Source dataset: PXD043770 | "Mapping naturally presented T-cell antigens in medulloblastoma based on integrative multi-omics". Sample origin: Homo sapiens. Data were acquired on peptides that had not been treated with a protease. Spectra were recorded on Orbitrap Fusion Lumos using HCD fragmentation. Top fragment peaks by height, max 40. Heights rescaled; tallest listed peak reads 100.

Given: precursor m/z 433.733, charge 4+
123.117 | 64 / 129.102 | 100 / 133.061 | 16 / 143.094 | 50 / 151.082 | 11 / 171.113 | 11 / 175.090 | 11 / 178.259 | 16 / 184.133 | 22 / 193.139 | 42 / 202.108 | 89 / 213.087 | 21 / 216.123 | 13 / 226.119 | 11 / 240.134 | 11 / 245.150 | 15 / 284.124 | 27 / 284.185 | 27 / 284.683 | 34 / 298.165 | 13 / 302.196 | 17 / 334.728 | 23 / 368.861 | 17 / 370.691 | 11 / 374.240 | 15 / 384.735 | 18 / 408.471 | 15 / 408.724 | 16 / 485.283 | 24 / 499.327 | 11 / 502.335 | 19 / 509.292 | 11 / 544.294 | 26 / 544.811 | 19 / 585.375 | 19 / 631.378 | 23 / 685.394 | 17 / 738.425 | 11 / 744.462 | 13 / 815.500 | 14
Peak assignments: 544.294: y15(3+); 631.378: y5; 502.335: y4; 544.811: y10(2+); 133.061: y1; 408.724: y15(4+) isotope; 374.240: y3; 408.471: y15(4+); 815.500: y7; 744.462: y6; 171.113: a2; 509.292: y9(2+)
Suggested sequence: TPDAMKAAMALEKKLN (prob. 0.99)
Mods: none | Molecular formula: C74H130N20O23S2 | Explained intensity: 21% | Cleavages seen: 9 of 15 | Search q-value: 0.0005 | Protein match: Ferritin light chain (FTL, P02792) | Organism: Homo sapiens | Neutral mass: 1730.903 Da